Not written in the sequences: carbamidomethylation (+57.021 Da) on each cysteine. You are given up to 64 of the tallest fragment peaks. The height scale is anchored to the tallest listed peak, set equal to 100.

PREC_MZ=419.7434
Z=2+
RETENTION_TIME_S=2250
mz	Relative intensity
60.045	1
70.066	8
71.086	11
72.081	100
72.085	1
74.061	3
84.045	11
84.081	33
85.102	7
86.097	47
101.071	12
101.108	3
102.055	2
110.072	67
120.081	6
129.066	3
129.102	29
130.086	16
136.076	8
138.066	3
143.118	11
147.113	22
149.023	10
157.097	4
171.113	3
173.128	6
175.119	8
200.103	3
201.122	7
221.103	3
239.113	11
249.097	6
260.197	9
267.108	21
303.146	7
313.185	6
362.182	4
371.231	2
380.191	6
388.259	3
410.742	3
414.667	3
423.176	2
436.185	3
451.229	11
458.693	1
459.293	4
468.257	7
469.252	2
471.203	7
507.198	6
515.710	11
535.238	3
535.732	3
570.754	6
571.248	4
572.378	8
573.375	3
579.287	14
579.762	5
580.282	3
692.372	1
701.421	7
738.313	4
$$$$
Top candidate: HELAQLK
Probability correct: 0.99
Runners-up: none found
Monoisotopic mass: 837.4709 Da
Precursor mass error: +1.7 ppm
Explained intensity: 56%
Cleavages seen: 6 of 6
From protein: Huntingtin-interacting protein 1-related protein (Hip1r, Q9JKY5)
Protein's organism: Mus musculus
Residues whose order the peaks leave open: none
Marked peaks:
147.11 → y1
260.20 → y2
388.26 → y3
459.29 → y4
572.38 → y5
701.42 → y6
267.11 → b2
380.19 → b3
451.23 → b4
579.29 → b5
692.37 → b6
129.10 → y1-H2O
130.09 → y1-NH3
371.23 → y3-NH3
249.10 → b2-H2O
362.18 → b3-H2O
239.11 → a2
410.74 → p-H2O^2+
200.10 → AQ internal
313.19 → LAQ internal
84.05 → immonium E-H2O
84.08 → immonium K-NH3
86.10 → immonium L/I
101.07 → immonium Q
101.11 → immonium K
102.06 → immonium E
110.07 → immonium H

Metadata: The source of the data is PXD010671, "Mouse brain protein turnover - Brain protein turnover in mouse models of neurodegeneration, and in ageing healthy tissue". In terms of species, the sample is from Mus musculus. Recorded for this sample: medium: heavy lysine (13C6-lysine) diet. Proteolysis: trypsin. Fragmentation by HCD; spectra measured on Q Exactive.